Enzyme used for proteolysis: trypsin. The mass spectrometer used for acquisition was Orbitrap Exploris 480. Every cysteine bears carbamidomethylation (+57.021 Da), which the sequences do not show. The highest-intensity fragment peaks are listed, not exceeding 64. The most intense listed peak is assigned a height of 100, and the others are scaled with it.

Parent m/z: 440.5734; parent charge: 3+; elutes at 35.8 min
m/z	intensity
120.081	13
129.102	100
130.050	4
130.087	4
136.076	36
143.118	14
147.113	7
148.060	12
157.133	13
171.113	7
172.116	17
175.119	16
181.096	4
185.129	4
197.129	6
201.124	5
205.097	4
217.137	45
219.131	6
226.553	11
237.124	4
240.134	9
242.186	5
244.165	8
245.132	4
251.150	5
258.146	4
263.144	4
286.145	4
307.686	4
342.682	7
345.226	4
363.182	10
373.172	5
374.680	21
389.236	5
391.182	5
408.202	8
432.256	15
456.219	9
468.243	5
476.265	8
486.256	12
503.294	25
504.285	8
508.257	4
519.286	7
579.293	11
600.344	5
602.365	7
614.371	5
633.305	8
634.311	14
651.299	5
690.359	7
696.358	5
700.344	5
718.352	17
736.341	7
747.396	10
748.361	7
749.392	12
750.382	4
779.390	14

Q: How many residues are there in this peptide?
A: It has 12 residues.

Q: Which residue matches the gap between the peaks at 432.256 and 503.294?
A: Gap: 71.038 | Match: alanine (A) | Residue mass: 71.037

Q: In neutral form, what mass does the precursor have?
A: Subtract 1.00728 from the m/z and multiply the result by 3: 1318.698 Da.

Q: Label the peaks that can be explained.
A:
- imm F, 120.081
- y1, 175.119
- b5++, 286.145
- y3, 345.226
- y4, 432.256
- b4-H2O, 456.219
- y5, 503.294
- y6, 602.365
- a6, 690.359
- b6-H2O, 700.344
- b6, 718.352

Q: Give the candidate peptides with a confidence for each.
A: ETRSPFVASGIR
Assignment confidence: 99%
Not ruled out: none close

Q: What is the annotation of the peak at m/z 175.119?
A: Peak at m/z 175.119, assigned y1: the last residue (R), charge 1+.